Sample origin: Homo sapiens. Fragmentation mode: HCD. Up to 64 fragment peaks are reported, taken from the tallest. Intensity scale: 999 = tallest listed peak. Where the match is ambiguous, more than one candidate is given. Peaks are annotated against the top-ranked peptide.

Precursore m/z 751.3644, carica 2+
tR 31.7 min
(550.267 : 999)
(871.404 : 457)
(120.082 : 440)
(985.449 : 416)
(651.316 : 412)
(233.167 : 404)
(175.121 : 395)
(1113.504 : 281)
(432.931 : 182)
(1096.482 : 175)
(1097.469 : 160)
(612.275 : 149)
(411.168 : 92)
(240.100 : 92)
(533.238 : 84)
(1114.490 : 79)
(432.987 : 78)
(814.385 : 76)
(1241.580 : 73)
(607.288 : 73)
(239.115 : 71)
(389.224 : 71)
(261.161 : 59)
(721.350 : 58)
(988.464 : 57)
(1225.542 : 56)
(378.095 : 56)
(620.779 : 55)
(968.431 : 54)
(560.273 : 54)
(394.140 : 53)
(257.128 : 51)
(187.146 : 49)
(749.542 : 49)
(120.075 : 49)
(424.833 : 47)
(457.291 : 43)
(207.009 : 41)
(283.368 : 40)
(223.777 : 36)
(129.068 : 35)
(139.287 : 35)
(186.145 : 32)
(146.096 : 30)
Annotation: 120.08 -> Imm-F; 175.12 -> y1; 233.17 -> a2; 257.13 -> internal-QQ; 261.16 -> b2; 389.22 -> b3; 533.24 -> y4-NH3; 550.27 -> y4; 612.28 -> y10-H2O²⁺; 651.32 -> y5; 814.39 -> y6; 871.40 -> y7; 968.43 -> y8-NH3; 985.45 -> y8; 1096.48 -> y9-NH3; 1113.50 -> y9; 1241.58 -> y10
Assignment: FLQQNGYTPYDR
Confidence: confident
Mods: none
Elemental formula: C68H96N18O21
Matched intensity: 73%
Precursor neutral mass: 1500.714 Da
Stretches of unproven order: F1-L2, P9-D11